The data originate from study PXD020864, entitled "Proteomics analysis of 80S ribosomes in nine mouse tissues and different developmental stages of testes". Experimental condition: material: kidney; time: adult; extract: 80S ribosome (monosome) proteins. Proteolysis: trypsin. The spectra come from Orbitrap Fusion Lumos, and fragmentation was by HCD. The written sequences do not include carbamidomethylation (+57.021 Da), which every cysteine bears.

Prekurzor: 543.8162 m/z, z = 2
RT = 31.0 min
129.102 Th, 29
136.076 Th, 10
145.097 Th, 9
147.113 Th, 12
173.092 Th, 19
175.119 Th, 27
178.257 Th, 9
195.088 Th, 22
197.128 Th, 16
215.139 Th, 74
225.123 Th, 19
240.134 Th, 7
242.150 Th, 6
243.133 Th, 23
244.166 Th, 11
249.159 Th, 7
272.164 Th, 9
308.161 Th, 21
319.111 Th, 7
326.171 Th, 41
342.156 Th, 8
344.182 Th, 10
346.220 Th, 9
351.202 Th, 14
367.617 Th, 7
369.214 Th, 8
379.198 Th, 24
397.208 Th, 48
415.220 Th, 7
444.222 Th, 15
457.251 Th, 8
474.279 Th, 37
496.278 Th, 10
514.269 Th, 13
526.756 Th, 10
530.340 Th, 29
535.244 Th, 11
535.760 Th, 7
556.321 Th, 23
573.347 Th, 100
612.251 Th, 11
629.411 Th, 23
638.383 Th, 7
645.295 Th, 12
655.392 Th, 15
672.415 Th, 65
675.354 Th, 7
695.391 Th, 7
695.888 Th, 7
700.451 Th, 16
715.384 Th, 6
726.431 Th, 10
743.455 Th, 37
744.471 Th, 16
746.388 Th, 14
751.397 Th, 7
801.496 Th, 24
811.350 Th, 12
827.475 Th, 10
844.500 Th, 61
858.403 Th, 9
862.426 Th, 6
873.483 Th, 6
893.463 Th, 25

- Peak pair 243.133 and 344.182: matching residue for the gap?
  Observed 101.049, residue mass 101.048, matched to threonine (T).

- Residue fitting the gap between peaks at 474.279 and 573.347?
  For a gap of 99.068, the match is valine (V), with residue mass 99.068.

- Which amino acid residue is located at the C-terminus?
  R, arginine.

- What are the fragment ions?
  y1 (175.119), y2 (346.220), y3 (474.279), y4 (573.347), y5 (672.415), y6 (743.455), y7 (844.500), b2 (243.133), b3 (344.182), b4 (415.220), y3-NH3 (457.251), y4-NH3 (556.321), y5-NH3 (655.392), y6-NH3 (726.431), y7-NH3 (827.475), b2-H2O (225.123), b3-H2O (326.171), b4-H2O (397.208), b5-H2O (496.278), a2 (215.139), int TA-CO (145.097), int TA (173.092)

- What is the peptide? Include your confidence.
  #1 ELTAVVQK(carb)R (90%)

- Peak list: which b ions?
  b2, b3 and b4.